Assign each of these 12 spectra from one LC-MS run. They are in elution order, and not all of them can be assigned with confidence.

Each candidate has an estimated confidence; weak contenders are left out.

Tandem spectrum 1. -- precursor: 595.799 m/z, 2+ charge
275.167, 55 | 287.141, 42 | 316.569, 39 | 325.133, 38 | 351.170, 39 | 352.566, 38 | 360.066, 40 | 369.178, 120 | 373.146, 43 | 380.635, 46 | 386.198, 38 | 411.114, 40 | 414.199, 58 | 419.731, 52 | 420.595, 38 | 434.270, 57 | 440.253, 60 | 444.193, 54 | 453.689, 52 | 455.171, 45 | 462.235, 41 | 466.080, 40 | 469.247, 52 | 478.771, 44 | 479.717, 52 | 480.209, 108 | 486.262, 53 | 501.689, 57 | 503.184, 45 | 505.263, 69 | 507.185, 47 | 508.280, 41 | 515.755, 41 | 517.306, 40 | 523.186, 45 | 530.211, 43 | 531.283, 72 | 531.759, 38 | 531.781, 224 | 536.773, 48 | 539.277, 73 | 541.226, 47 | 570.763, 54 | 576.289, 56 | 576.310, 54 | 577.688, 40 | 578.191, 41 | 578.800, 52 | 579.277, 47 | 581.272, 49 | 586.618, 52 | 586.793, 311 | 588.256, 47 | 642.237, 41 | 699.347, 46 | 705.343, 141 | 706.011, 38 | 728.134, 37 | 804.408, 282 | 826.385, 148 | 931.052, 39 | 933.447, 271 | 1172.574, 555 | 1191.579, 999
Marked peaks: 275.17 -> y(2) | 505.26 -> y(4) | 576.29 -> y(5) | 705.34 -> y(6) | 804.41 -> y(7) | 933.45 -> y(8) | 531.28 -> y(9)^2 | 486.26 -> b(4) | 386.20 -> y(3)-H2O | 369.18 -> b(3)-H2O | 586.79 -> parent-H2O^2
Best candidate: Q(+0.98)KEVEATEQK
P(correct): 0.95

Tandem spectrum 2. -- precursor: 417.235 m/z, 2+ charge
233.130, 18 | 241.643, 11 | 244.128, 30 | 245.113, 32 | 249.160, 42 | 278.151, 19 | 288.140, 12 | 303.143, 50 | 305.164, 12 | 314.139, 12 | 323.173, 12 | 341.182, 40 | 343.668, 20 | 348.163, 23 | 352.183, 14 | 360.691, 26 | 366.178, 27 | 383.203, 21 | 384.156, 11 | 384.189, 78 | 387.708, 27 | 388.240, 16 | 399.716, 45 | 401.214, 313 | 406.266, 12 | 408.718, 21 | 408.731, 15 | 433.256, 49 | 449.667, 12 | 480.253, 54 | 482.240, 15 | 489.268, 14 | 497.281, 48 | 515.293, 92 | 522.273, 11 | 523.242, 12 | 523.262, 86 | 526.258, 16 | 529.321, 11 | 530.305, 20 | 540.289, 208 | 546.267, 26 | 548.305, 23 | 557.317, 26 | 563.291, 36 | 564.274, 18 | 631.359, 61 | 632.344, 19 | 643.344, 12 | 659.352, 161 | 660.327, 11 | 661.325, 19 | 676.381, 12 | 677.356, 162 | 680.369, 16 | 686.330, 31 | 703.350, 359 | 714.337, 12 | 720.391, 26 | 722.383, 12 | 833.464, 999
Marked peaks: 401.21 -> y(3) | 433.26 -> b(4) | 530.31 -> b(5) | 659.35 -> b(6) | 383.20 -> y(3)-H2O | 384.19 -> y(3)-NH3 | 631.36 -> a(6) | 408.72 -> parent-NH3^2 | 833.46 -> parent
Best candidate: HVLT(-18.01)PER
P(correct): 0.75

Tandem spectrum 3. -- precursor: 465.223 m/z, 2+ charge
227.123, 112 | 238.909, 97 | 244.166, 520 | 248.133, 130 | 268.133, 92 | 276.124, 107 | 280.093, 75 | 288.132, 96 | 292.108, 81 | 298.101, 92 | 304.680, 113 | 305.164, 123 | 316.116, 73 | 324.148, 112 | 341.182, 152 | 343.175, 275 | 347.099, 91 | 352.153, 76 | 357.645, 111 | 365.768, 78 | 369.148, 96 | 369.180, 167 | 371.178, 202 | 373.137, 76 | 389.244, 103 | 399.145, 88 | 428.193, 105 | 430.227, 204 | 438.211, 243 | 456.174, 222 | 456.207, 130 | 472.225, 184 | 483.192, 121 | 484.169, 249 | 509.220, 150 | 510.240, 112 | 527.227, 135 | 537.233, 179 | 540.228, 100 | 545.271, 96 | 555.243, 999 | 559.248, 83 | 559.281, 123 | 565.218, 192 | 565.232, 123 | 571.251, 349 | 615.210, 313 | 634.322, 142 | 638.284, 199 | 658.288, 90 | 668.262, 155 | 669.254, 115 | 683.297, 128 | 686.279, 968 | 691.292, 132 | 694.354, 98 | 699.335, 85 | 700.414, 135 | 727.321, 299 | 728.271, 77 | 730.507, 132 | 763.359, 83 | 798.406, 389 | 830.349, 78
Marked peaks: 244.17 -> y(2) | 430.23 -> y(4) | 559.28 -> y(5) | 699.34 -> y(7) | 798.41 -> y(8) | 371.18 -> b(4) | 571.25 -> b(6) | 686.28 -> b(7) | 341.18 -> y(3)-H2O | 668.26 -> b(7)-H2O | 658.29 -> a(7) | 316.12 -> EAD internal | 369.18 -> VT(-18.01)GE internal | 373.14 -> GEAD internal
Best candidate: MVT(-18.01)GEADPK
P(correct): 0.70
Close rivals: MVTGE(-18.01)ADPK (0.10); MVTGEAD(-18.01)PK (0.05)

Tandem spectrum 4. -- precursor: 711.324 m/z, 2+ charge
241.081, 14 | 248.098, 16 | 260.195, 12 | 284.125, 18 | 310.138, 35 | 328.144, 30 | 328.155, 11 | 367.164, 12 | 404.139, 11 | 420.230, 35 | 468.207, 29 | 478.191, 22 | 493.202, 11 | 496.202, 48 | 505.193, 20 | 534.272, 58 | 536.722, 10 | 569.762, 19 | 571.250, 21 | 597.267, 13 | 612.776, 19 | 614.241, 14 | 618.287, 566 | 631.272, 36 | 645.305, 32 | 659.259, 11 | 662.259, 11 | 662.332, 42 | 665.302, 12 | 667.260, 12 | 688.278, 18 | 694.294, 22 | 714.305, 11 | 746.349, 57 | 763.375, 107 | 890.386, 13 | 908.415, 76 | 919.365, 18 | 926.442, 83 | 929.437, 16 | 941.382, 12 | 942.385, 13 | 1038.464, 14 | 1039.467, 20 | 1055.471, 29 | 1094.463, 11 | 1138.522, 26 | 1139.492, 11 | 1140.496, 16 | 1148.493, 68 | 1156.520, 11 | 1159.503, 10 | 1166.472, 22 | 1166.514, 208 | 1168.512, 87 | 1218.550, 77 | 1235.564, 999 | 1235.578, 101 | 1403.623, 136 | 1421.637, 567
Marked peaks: 260.20 -> y(2) | 420.23 -> y(3) | 534.27 -> y(4) | 662.33 -> y(5) | 763.38 -> y(6) | 926.44 -> y(7) | 1055.47 -> y(8) | 1138.52 -> y(9) | 569.76 -> y(9)^2 | 1235.58 -> y(10) | 618.29 -> y(10)^2 | 284.13 -> b(3) | 367.16 -> b(4) | 496.20 -> b(5) | 659.26 -> b(6) | 645.31 -> y(5)-NH3 | 746.35 -> y(6)-NH3 | 908.42 -> y(7)-H2O | 1038.46 -> y(8)-NH3 | 1218.55 -> y(10)-NH3 | 478.19 -> b(5)-H2O | 468.21 -> a(5) | 631.27 -> a(6) | 1421.64 -> parent | 310.14 -> EPT(-18.01) internal
Best candidate: GEPT(-18.01)EYTQNC(+57.02)IK
P(correct): 0.85

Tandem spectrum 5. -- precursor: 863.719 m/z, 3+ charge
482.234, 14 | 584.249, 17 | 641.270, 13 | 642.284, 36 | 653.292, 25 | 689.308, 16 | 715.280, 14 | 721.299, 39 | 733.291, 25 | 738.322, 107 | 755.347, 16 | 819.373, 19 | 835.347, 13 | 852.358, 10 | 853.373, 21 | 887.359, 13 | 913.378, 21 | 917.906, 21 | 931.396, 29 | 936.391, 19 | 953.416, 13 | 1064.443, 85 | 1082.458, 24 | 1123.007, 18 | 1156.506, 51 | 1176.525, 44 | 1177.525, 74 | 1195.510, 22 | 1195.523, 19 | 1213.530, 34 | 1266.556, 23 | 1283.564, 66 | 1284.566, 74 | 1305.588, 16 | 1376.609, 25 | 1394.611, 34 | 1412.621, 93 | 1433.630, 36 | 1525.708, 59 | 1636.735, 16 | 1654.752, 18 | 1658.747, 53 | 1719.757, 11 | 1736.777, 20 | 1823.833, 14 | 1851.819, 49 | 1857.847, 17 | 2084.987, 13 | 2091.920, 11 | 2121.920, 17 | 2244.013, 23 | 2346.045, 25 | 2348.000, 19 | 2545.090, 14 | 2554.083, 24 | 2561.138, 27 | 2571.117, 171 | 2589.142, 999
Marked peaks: 584.25 -> y(4) | 641.27 -> y(5) | 738.32 -> y(6) | 852.36 -> y(7) | 953.42 -> y(8) | 1064.44 -> y(9) | 1177.53 -> y(10) | 1305.59 -> y(11) | 653.29 -> y(11)^2 | 1376.61 -> y(12) | 1433.63 -> y(13) | 1658.75 -> y(16) | 2244.01 -> y(21) | 733.29 -> b(6) | 931.40 -> b(8) | 1156.51 -> b(11) | 1213.53 -> b(12) | 1284.57 -> b(13) | 1412.62 -> b(14) | 1525.71 -> b(15) | 1636.74 -> b(16) | 1851.82 -> b(18) | 721.30 -> y(6)-NH3 | 835.35 -> y(7)-NH3 | 936.39 -> y(8)-NH3 | 715.28 -> b(6)-H2O | 913.38 -> b(8)-H2O | 1195.51 -> b(12)-H2O | 1266.56 -> b(13)-H2O | 1394.61 -> b(14)-H2O | 1719.76 -> b(17)-H2O | 917.91 -> b(18)-NH3^2 | 1823.83 -> a(18) | 2589.14 -> parent | 482.23 -> PGAGAQ internal
Best candidate: EDTC(+57.02)ARPTPGAGAQIE(-18.01)TNPGNC(+57.02)YK
P(correct): 0.80

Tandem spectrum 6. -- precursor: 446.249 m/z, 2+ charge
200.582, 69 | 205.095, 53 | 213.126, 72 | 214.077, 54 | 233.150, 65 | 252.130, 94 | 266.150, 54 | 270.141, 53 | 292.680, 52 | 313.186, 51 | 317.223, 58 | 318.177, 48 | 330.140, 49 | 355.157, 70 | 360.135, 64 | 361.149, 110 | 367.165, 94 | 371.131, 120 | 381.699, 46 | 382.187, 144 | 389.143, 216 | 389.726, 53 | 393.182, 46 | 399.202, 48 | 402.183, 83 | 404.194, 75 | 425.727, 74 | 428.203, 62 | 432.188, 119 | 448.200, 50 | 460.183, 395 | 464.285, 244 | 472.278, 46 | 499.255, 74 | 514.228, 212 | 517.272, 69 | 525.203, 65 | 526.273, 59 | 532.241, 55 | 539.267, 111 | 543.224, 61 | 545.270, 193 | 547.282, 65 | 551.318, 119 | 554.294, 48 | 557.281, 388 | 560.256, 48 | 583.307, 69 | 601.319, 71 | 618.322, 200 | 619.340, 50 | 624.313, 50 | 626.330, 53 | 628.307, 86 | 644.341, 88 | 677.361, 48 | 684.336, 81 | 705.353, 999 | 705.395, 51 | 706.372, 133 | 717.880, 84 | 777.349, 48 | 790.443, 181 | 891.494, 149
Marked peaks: 464.29 -> y(4) | 551.32 -> y(5) | 677.36 -> y(7) | 790.44 -> y(8) | 266.15 -> b(3)-H2O | 628.31 -> b(7)-H2O | 891.49 -> parent
Best candidate: TLS(-18.01)GSFAVK
P(correct): 0.60
Close rivals: T(-18.01)LSGSFAVK (0.10)

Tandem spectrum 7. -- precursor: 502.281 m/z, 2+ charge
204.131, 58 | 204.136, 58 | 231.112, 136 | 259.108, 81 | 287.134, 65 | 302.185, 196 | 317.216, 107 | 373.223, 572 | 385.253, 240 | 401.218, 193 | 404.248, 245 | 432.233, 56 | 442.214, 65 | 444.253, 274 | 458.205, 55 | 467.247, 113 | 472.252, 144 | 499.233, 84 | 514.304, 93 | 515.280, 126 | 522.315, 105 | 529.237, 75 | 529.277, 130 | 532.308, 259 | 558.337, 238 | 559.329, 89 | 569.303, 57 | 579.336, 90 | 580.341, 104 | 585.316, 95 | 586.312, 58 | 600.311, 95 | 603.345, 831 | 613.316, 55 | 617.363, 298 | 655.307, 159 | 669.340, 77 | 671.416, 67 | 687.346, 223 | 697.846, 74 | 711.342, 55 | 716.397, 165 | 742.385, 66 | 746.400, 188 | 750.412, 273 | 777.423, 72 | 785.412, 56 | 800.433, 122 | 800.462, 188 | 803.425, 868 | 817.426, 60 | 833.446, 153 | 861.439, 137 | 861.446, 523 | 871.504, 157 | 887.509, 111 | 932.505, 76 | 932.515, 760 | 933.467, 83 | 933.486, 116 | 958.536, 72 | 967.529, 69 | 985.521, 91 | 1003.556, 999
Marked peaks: 204.14 -> y(2) | 317.22 -> y(3) | 404.25 -> y(4) | 532.31 -> y(5) | 603.35 -> y(6) | 750.41 -> y(7) | 833.45 -> y(8) | 932.52 -> y(9) | 401.22 -> b(4) | 472.25 -> b(5) | 600.31 -> b(6) | 687.35 -> b(7) | 800.43 -> b(8) | 514.30 -> y(5)-H2O | 515.28 -> y(5)-NH3 | 586.31 -> y(6)-NH3 | 669.34 -> b(7)-H2O | 373.22 -> a(4) | 1003.56 -> parent | 287.13 -> AQS internal
Best candidate: AVT(-18.01)FAQSLGK
P(correct): 0.90

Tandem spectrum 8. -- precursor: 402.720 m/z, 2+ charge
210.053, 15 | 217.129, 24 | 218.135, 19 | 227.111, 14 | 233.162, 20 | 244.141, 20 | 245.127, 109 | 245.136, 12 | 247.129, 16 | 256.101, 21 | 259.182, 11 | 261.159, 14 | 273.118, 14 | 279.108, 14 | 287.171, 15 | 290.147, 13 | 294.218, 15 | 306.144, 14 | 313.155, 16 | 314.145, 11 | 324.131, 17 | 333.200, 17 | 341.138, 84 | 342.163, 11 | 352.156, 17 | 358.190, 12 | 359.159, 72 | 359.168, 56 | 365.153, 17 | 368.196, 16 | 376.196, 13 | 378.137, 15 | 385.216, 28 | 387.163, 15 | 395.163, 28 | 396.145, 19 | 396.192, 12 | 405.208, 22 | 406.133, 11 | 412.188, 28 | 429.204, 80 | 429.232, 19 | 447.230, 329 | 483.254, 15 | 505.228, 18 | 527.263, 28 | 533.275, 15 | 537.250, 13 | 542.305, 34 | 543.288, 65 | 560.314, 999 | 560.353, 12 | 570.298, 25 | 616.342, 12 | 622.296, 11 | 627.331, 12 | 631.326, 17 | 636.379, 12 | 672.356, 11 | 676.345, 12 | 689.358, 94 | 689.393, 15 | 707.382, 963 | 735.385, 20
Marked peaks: 376.20 -> y(3) | 447.23 -> y(4) | 560.31 -> y(5) | 707.38 -> y(6) | 245.13 -> b(2) | 543.29 -> b(5) | 244.14 -> y(2)-H2O | 359.17 -> y(3)-NH3 | 542.31 -> y(5)-H2O | 233.16 -> FL-CO internal | 261.16 -> FL internal | 273.12 -> ANS internal
Best candidate: PFLANSR
P(correct): 0.99

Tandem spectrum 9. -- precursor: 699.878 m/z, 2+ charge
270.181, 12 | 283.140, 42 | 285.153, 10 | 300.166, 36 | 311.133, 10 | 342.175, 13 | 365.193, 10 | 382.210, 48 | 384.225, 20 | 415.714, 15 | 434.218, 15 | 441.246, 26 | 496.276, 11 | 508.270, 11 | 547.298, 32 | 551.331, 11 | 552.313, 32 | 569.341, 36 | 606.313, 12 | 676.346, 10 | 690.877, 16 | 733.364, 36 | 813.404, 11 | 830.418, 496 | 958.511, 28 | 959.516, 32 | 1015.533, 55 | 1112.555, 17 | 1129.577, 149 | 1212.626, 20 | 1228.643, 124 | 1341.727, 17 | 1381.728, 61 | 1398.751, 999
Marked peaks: 434.22 -> y(3) | 547.30 -> y(4) | 676.35 -> y(5) | 733.36 -> y(6) | 830.42 -> y(7) | 415.71 -> y(7)^2 | 958.51 -> y(8) | 1015.53 -> y(9) | 508.27 -> y(9)^2 | 1129.58 -> y(10) | 1228.64 -> y(11) | 1341.73 -> y(12) | 270.18 -> b(3) | 384.23 -> b(4) | 441.25 -> b(5) | 569.34 -> b(6) | 1112.56 -> y(10)-NH3 | 606.31 -> y(11)-NH3^2 | 551.33 -> b(6)-H2O | 552.31 -> b(6)-NH3 | 690.88 -> parent-H2O^2 | 1398.75 -> parent | 300.17 -> NGK internal | 496.28 -> PGEIV internal | 959.52 -> y(8) 13C
Best candidate: GIVNGKPGEIVC(+57.02)R
P(correct): 0.99

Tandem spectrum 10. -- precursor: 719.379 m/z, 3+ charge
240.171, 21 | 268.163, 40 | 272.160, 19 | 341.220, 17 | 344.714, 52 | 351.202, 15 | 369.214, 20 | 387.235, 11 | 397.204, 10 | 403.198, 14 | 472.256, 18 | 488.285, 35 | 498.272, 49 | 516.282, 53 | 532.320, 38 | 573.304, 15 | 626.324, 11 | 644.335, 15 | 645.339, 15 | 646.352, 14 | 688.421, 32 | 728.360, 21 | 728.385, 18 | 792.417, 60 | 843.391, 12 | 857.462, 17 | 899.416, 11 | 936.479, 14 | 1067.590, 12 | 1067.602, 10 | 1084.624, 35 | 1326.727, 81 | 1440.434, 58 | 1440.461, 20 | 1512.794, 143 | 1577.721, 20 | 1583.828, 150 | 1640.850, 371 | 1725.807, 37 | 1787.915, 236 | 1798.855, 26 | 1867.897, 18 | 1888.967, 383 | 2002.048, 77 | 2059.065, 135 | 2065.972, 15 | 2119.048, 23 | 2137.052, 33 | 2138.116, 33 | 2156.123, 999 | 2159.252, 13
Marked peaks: 532.32 -> y(4) | 688.42 -> y(5) | 344.71 -> y(5)^2 | 1084.62 -> y(9) | 1326.73 -> y(12) | 728.39 -> y(13)^2 | 1512.79 -> y(14) | 1583.83 -> y(15) | 792.42 -> y(15)^2 | 1640.85 -> y(16) | 1787.92 -> y(17) | 1888.97 -> y(18) | 2002.05 -> y(19) | 2059.07 -> y(20) | 268.16 -> b(3) | 369.21 -> b(4) | 516.28 -> b(5) | 573.30 -> b(6) | 644.34 -> b(7) | 857.46 -> y(7)-NH3 | 1067.60 -> y(9)-NH3 | 936.48 -> y(18)-NH3^2 | 351.20 -> b(4)-H2O | 498.27 -> b(5)-H2O | 626.32 -> b(7)-H2O | 240.17 -> a(3) | 341.22 -> a(4) | 488.29 -> a(5) | 2156.12 -> parent | 272.16 -> GIT internal | 397.20 -> PLAD internal
Best candidate: PGITFGAGEGGQPLADRPFIR
P(correct): 0.99

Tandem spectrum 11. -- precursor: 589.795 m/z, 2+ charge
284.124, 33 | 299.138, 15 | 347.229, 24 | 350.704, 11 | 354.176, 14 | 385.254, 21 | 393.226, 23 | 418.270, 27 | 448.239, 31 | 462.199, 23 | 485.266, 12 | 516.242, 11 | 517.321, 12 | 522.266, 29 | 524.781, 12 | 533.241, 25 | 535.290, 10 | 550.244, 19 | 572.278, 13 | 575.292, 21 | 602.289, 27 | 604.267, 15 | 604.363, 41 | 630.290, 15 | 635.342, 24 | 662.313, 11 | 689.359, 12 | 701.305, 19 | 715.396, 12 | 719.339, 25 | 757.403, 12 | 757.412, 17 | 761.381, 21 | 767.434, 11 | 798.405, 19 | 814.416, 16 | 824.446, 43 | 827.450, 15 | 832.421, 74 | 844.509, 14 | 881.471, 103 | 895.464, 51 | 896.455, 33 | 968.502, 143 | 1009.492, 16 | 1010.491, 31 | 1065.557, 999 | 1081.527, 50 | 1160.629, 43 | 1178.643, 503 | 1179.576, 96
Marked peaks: 393.23 -> y(3) | 522.27 -> y(4) | 635.34 -> y(5) | 798.41 -> y(6) | 895.46 -> y(7) | 448.24 -> y(7)^2 | 1010.49 -> y(8) | 1081.53 -> y(9) | 284.12 -> b(3)
Best candidate: PADPYLEAFR
P(correct): 0.90

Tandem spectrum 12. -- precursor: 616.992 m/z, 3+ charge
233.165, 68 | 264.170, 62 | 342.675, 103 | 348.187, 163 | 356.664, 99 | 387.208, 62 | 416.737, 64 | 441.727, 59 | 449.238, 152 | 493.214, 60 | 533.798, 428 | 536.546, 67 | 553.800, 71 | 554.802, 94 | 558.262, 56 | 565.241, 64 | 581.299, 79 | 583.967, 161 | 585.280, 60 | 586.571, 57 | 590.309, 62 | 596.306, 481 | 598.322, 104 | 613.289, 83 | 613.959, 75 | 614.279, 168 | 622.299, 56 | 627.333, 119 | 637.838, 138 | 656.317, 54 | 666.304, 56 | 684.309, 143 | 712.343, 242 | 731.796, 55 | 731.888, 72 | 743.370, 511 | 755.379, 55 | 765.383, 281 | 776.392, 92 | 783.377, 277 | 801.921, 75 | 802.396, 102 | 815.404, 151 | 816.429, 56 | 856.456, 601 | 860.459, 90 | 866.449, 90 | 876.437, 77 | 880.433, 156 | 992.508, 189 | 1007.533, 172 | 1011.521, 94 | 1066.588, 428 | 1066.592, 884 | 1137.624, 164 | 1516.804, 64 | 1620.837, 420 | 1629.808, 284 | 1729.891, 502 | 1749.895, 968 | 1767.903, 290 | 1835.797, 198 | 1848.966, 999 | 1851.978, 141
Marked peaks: none
Best candidate: none found

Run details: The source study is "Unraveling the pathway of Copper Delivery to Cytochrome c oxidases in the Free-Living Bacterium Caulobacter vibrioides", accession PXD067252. The sample was prepared from Caulobacter vibrioides NA1000. Sample details: strain: NA1000; material: whole cells. The protein sample was treated with trypsin for digestion. Instrument = timsTOF Pro.